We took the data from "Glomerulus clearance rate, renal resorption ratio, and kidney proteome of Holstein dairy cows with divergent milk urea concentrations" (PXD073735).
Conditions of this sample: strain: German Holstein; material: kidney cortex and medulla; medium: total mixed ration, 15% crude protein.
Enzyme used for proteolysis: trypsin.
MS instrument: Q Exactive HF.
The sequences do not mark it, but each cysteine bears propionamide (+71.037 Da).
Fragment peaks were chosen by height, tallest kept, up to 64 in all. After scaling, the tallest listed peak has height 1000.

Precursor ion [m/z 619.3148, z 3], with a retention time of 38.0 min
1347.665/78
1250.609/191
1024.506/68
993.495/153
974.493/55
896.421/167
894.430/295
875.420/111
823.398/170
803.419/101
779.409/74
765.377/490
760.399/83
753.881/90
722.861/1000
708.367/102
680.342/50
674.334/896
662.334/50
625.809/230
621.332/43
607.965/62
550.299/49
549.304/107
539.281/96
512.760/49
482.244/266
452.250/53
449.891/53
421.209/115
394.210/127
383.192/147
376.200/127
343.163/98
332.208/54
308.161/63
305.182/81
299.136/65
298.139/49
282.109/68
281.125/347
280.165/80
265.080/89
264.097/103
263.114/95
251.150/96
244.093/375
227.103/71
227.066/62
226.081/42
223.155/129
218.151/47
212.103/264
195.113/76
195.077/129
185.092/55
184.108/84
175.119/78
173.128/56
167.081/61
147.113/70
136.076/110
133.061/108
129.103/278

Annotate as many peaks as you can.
{"147.113": "y1", "218.151": "y2", "305.182": "y3", "539.281": "y5", "765.377": "y7", "383.192": "y7++", "896.421": "y8", "1024.506": "y9", "512.760": "y9++", "1250.609": "y11", "625.809": "y11++", "1347.665": "y12", "674.334": "y12++", "722.861": "y13++", "779.409": "y14++", "212.103": "b2", "299.136": "b3", "129.103": "y1-H2O", "195.077": "b2-NH3", "281.125": "b3-H2O", "282.109": "b3-NH3", "394.210": "b4-H2O", "184.108": "a2", "167.081": "internal PS-H2O", "185.092": "internal PS", "195.113": "internal PP", "227.103": "internal PE", "298.139": "internal PEA", "421.209": "internal PPPE", "452.250": "internal PPEK", "549.304": "internal PPPEK", "680.342": "internal PPPEKM", "136.076": "immonium Y"}

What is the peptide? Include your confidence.
NPSLPPPEKMPEAYSAK
Assignment confidence: almost certain

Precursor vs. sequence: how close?
The theoretical value, m/z 619.3135, yields a relative error of +2.1 ppm.

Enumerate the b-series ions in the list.
b2 and b3.